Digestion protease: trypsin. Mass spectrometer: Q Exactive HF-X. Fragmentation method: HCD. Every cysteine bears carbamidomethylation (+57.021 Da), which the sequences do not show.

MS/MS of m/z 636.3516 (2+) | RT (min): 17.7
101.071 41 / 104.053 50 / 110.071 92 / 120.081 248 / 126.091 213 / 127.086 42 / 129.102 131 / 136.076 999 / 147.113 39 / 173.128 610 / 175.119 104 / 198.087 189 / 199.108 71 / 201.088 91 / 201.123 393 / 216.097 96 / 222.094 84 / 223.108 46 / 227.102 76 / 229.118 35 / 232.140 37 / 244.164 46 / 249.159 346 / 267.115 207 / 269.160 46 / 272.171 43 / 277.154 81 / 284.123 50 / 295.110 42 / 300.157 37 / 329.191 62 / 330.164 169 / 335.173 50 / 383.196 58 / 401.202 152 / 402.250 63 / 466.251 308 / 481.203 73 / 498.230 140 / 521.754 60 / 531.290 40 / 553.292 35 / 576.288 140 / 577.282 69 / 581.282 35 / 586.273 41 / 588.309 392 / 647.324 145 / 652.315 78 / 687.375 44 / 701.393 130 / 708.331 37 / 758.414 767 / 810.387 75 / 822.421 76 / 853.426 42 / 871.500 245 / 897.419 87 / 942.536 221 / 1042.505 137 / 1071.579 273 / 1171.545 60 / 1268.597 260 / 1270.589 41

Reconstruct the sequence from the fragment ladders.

The 2+ precursor at m/z 636.3516 corresponds to a neutral mass of 1270.689 Da.

y-ion ladder, read starting at the C-terminus, from H2O plus a proton (19.018):
y1 175.119: +156.101 = R
y2 232.140: +57.021 = G
y ion 402.250: +170.110 = a gap that fits A + V, or G + L/I (order open)
y ion 531.290: +129.040 = E
y ion 588.309: +57.019 = G
y ion 701.393: +113.084 = L/I
y ion 758.414: +57.021 = G
y ion 871.500: +113.086 = L/I
y ion 942.536: +71.036 = A
y ion 1071.579: +129.043 = E
Beyond the last y ion, up to the whole peptide (MH+): 200.12 = a gap that fits L/I + S, or T + V (order open)

b series | from N-terminus | start H+ (1.007):
b2 201.123: +200.116 = a gap that fits L/I + S, or T + V (order open)
b3 330.164: +129.041 = E
b4 401.202: +71.038 = A

From these steps alone: [200.116]EALGLGE[170.110]GR. Read L as L or I.

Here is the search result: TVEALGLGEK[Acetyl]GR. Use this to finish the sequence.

TV accounts for the 200.116 gap (calc. 200.116).
K[Acetyl] accounts for the 170.110 gap (calc. 170.106).
Total: 1270.688 Da calculated, 1270.689 Da from the precursor.

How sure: 0.99
Identified fragments: immonium K(ac)-NH3 = 126.091 | a2 = 173.128 | y1 = 175.119 | internal EA = 201.088 | b2 = 201.123 | internal VE = 229.118 | y2 = 232.140 | internal EK[Acetyl] = 300.157 | b3 = 330.164 | b4-H2O = 383.196 | b4 = 401.202 | y3 = 402.250 | y4 = 531.290 | b6-H2O = 553.292 | y5 = 588.309 | y6 = 701.393 | y7 = 758.414 | y8 = 871.500 | y9 = 942.536 | y10 = 1071.579